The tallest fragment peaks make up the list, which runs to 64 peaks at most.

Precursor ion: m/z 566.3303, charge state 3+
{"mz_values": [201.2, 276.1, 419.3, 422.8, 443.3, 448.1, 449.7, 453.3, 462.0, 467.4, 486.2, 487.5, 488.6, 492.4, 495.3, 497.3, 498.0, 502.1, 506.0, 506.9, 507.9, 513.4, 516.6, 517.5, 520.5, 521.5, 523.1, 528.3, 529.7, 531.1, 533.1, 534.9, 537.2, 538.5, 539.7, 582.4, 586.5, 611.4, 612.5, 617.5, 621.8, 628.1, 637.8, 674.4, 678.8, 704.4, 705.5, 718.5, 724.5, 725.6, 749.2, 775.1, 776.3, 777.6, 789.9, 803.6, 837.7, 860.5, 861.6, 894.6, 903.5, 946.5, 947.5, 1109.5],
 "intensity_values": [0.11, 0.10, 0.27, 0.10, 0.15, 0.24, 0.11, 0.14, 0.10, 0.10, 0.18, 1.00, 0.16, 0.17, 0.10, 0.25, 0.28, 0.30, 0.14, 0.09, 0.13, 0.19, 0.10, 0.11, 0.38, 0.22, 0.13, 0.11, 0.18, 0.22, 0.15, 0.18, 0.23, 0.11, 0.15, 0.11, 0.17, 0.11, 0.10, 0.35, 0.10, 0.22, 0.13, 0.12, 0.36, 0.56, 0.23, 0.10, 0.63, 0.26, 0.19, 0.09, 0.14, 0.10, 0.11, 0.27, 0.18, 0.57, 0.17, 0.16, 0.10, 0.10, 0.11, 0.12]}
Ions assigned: 487.5 -> y9++, 724.5 -> b7, 860.5 -> y8, 704.4 -> y6, 617.5 -> y5, 502.1 -> y4, 803.6 -> y7, 419.3 -> b8++, 725.6 -> b7 M+1, 497.3 -> b10++, 448.1 -> b9++, 705.5 -> y6 M+1, 628.1 -> y12++, 749.2 -> y14++, 837.7 -> b8, 861.6 -> y8 M+1, 894.6 -> b9, 443.3 -> b4, 776.3 -> b15++, 201.2 -> b2, 611.4 -> b6, 276.1 -> y2
Candidates:
1) SLEIPAILGVSDILEK - 99%
Modifications: none
Formula: C77H133N17O25
Calculated monoisotopic mass: 1695.9659 Da
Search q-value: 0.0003
Organism: Mesomycoplasma hyopneumoniae
Precursor neutral mass: 1695.969 Da
Residues the ladder does not order: S1-L2, E3-I4, P5-A6

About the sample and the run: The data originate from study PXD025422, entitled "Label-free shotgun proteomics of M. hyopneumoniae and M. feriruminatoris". Species listed for the study: Mesomycoplasma hyopneumoniae 232 and Mycoplasma feriruminatoris. Sample details: strain: 232; material: cells; medium: Hayflick medium without glucose with 0.5% sodium pyruvate; time: 48 h growth. Proteins were subjected to digestion with trypsin. Fragmentation was carried out by CID, with LTQ Orbitrap Velos as the instrument. Fragment m/z values are accurate only to about 0.5.